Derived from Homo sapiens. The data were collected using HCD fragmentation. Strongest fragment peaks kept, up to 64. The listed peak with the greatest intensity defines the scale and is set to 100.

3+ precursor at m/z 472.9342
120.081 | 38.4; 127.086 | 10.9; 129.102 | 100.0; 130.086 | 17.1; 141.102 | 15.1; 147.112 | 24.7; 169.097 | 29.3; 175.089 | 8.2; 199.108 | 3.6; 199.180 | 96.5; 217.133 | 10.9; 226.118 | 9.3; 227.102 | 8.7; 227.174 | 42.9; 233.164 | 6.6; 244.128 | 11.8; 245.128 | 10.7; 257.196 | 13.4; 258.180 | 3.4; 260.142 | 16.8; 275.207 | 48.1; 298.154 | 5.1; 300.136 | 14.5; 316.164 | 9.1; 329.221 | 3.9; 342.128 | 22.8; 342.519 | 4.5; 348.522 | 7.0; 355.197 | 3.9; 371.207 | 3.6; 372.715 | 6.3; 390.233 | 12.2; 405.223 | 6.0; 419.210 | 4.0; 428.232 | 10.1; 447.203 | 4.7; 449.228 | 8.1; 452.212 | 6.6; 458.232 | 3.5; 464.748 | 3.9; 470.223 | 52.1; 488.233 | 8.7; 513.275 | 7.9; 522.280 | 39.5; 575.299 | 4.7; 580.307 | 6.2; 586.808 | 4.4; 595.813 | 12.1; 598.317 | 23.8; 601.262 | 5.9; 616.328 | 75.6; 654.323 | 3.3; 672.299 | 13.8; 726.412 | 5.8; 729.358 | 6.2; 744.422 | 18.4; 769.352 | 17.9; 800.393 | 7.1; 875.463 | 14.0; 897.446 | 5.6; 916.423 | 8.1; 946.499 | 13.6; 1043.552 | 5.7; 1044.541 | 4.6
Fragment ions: {"147.112": "y1 +K", "275.207": "y2 +K", "390.233": "y3 +D", "260.142": "y4++ +E", "616.328": "y5 +P", "744.422": "y6 +K", "372.715": "y6++", "875.463": "y7 +M", "946.499": "y8 +A", "1043.552": "y9 +P", "522.280": "y9++", "348.522": "y9+++", "595.813": "y10++ +F", "227.174": "b2 +LL", "129.102": "y1-H2O", "130.086": "y1-NH3", "257.196": "y2-H2O", "258.180": "y2-NH3", "598.317": "y5-H2O", "726.412": "y6-H2O", "464.748": "y8-H2O++", "513.275": "y9-H2O++", "586.808": "y10-H2O++", "199.180": "a2", "141.102": "int(PA-CO)", "169.097": "int(PA)", "199.108": "int(PE-CO)", "217.133": "int(FP-CO)", "227.102": "int(PE)", "244.128": "int(DK)", "245.128": "int(FP)", "300.136": "int(PAM)", "316.164": "int(FPA)", "342.128": "int(PED)", "355.197": "int(KPE)", "428.232": "int(PAMK)", "447.203": "int(FPAM)", "470.223": "int(KPED)", "654.323": "int(PAMKPE)", "120.081": "imm. F"}
Leading candidate: LLFPAMKPEDKK
Posterior probability: 0.99
Could also be: -
Modified residues: none; Formula: C66H109N15O17S; Theoretical neutral mass: 1415.7847 Da; Error: -2.7 ppm; Cleavages seen: 10 of 11; Measured neutral mass: 1415.781 Da; Order not shown by the fragments: none